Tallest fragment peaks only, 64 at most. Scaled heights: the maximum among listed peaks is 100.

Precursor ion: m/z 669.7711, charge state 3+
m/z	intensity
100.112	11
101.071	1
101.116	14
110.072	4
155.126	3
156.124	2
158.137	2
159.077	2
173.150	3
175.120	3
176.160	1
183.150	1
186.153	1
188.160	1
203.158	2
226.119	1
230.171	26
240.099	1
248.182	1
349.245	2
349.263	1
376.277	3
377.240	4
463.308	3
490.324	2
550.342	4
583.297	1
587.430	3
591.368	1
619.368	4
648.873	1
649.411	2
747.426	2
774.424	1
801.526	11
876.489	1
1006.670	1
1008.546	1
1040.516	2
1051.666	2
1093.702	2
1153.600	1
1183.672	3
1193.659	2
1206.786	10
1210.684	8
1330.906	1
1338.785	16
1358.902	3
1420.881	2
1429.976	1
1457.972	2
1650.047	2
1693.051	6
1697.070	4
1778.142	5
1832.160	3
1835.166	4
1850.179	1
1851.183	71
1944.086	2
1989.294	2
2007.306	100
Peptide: [+229.1629]-K[+229.1629]VDISK[+229.1629]VSSK[+229.1629] - 0.90
Elemental formula: C79[13C]16H167N17[15N]4O24 | Mass error: +0.2 ppm | Explained intensity: 45% | Backbone bonds with an ion: 8 of 9 | Protein match: Microtubule-associated protein 4 (MAP4, P27816) | Taxon: Homo sapiens | Neutral mass: 2006.291 Da | Order taken from the database: V2-D3
Interpreted peaks:
mz,ion
2007.306,parent
230.171,cleaved tag
801.526,b(3)
1206.786,y(7)
550.342,y(3)
1358.902,b(6)
463.308,y(2)
376.277,y(1)
587.430,b(1)
649.411,y(4)
1093.702,y(6)
1420.881,y(9)
1457.972,b(7)
1429.976,a(7)
1330.906,a(6)
1006.670,y(5)

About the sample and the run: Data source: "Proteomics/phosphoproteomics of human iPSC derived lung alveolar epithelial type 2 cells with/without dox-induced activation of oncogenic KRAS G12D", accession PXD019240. Organism(s): Homo sapiens. The sample: strain: iPSC line with NKX2-1 GFP and SFTPC tdTomato reporters; material: iPSC-derived alveolar epithelial type 2 cells; genotype: doxycycline-inducible KRAS G12D in AAVS1; extract: whole proteome; tmt mix: doxycycline vs vehicle. Proteins were digested with trypsin. The mass spectrometer was Q Exactive HF-X. Charge deconvolution was applied to those fragments whose charge was readable.